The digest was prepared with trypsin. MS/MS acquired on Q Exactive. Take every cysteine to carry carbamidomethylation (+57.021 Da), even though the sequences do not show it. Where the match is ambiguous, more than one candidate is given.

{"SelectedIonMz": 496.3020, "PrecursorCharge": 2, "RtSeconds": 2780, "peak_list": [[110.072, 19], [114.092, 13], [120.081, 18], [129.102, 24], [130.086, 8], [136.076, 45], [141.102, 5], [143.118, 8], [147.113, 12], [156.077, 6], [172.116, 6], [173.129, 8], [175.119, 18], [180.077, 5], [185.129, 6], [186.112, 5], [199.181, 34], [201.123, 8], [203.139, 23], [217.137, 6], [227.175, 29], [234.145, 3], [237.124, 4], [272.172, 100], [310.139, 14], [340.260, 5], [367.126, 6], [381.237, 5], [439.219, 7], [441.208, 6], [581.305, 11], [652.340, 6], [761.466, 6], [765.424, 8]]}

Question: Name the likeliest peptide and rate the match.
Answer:
1) LILAPPDPR - 99%

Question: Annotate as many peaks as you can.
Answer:
175.12  y1+
185.13  int LA
199.18  a2+
227.18  b2+
272.17  y2+
310.14  int PPD
340.26  b3+
581.31  y5+
652.34  y6+
765.42  y7+

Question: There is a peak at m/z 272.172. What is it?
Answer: Peak at m/z 272.172, assigned y2+: the last 2 residues (PR), charge 1+.

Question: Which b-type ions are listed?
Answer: b2 and b3.

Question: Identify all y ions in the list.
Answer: y1, y2, y5, y6 and y7.

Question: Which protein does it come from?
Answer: Hormone-sensitive lipase (LIPE, A0A5F5PSX1), residues 1067 to 1075.